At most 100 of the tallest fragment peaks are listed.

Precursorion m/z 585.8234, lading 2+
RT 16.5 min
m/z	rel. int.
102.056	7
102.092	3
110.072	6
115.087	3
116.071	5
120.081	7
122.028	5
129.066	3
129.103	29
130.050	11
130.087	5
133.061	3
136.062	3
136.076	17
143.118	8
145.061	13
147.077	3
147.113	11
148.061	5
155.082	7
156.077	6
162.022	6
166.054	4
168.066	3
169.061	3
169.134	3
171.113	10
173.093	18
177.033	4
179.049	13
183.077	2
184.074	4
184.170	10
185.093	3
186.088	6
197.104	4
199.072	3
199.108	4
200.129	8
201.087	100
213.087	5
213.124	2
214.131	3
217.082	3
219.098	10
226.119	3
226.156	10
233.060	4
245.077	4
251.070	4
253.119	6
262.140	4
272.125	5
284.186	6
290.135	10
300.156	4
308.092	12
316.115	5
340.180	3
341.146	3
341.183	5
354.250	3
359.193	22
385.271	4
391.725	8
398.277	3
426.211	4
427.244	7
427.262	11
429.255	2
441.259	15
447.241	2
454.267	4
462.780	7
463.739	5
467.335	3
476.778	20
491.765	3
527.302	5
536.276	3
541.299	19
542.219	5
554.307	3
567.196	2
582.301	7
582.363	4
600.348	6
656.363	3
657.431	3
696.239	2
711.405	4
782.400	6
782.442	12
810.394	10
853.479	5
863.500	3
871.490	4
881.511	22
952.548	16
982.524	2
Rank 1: PKKLDEAVAEA
Conf.: almost certain
PTMs: none | Explained intensity: 37% | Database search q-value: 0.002 | Measured neutral mass: 1169.632 Da
Fragment annotation: 219.098: y2 | 290.135: y3 | 226.156: b2 | 354.250: b3 | 467.335: b4 | 582.363: b5 | 711.405: b6 | 782.442: b7 | 391.725: b7 2+ | 881.511: b8 | 441.259: b8 2+ | 952.548: b9 | 476.778: b9 2+ | 541.299: b10 2+ | 201.087: y2-H2O | 272.125: y3-H2O | 863.500: b8-H2O | 300.156: int EAV | 316.115: int DEA | 102.056: imm E

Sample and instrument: Sampled organism(s): Mus musculus. Peptidome map of seven metabolically active mouse tissues (liver, muscle, ileum, brain, pancreas, epididymal and subcutaneous fat) from four diabetes-research mouse groups: leptin receptor-deficient db/db versus db/+ on C57BL/KS, and C57BL/6J on low-fat versus high-fat diet, with 12 animals per group. The data were used to train a machine learning model that ranks candidate bioactive peptides, some of which were then tested for function. Conditions of this sample: material: liver; strain: C57BL/KS; genotype: Lepr db/+; health: lean control; time: age 15 weeks. Prep note: protease digestion skipped. Note that fragmentation was by HCD.